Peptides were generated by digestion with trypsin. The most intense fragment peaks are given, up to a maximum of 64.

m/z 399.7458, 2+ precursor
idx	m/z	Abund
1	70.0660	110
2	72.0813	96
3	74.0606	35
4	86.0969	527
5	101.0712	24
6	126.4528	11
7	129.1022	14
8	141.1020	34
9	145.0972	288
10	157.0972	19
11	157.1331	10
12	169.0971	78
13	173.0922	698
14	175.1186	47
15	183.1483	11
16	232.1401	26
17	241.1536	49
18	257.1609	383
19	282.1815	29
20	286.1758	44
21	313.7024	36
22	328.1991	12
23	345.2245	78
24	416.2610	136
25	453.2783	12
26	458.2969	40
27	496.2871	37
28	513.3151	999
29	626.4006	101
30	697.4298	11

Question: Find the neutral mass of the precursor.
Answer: The m/z less the proton mass (1.00728), all multiplied by 2, is 797.477 Da.

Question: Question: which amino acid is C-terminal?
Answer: Arginine, i.e. R.

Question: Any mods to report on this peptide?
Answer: No reportable modification.

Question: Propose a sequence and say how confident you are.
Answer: TALPALGR, 99%

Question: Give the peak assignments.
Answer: y5 = 513.3151, b2 = 173.0922, imm L/I = 86.0969, y5 2+ = 257.1609, a2 = 145.0972, y4 = 416.2610, imm P = 70.0660, y6 = 626.4006, int. PA = 169.0971, y3 = 345.2245, y1 = 175.1186, b3 = 286.1758, y5-NH3 = 496.2871, y6 2+ = 313.7024, a1 = 74.0606, int. PA-CO = 141.1020, int. ALP = 282.1815, y2 = 232.1401, y3-NH3 = 328.1991, y7 = 697.4298

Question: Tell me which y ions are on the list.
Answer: y1, y2, y3, y4, y5, y6 and y7.

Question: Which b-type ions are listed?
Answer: b2 and b3.

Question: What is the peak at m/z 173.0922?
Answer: The peak at m/z 173.0922 is assigned to b2, which represents the first 2 residues (TA), charge 1+.

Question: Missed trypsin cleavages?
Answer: No missed cleavages.